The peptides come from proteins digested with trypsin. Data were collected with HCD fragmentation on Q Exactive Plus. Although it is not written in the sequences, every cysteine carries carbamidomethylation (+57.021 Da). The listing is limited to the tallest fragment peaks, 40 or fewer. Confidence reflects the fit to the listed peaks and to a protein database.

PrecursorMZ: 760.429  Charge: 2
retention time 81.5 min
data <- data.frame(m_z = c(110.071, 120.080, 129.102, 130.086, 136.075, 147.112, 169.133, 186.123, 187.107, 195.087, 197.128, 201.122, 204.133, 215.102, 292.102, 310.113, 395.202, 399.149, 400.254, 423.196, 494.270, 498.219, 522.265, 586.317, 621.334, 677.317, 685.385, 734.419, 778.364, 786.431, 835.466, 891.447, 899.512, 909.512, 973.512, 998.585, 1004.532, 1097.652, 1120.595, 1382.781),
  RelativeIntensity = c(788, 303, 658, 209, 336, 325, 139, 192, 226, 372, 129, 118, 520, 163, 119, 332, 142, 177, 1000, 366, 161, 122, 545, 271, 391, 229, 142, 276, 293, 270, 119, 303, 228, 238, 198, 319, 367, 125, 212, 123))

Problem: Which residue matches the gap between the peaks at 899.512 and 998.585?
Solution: A residue mass of 99.068, that of valine (V), matches the observed gap of 99.073.

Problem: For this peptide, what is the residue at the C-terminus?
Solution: Lysine [K].

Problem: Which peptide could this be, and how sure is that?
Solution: HGDLVVITVGEPVGK, very strong

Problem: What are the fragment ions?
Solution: 110.071 (H immonium), 129.102 (y(1)-H2O), 130.086 (y(1)-NH3), 147.112 (y(1)), 169.133 (int(PV-CO)), 186.123 (y(2)-H2O), 187.107 (y(2)-NH3), 195.087 (b(2)), 197.128 (int(PV)), 201.122 (int(TV)), 204.133 (y(2)), 292.102 (b(3)-H2O), 310.113 (b(3)), 395.202 (a(4)), 400.254 (y(4)), 423.196 (b(4)), 494.270 (a(5)), 522.265 (b(5)), 586.317 (y(6)), 621.334 (b(6)), 685.385 (y(7)), 734.419 (b(7)), 786.431 (y(8)), 835.466 (b(8)), 899.512 (y(9)), 998.585 (y(10)), 1097.652 (y(11)), 1120.595 (b(11)), 1382.781 (y(14))

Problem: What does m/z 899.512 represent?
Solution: The signal at m/z 899.512 corresponds to y(9), namely the last 9 residues (ITVGEPVGK), charge 1+.

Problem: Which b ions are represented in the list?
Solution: b2, b3, b4, b5, b6, b7, b8 and b11.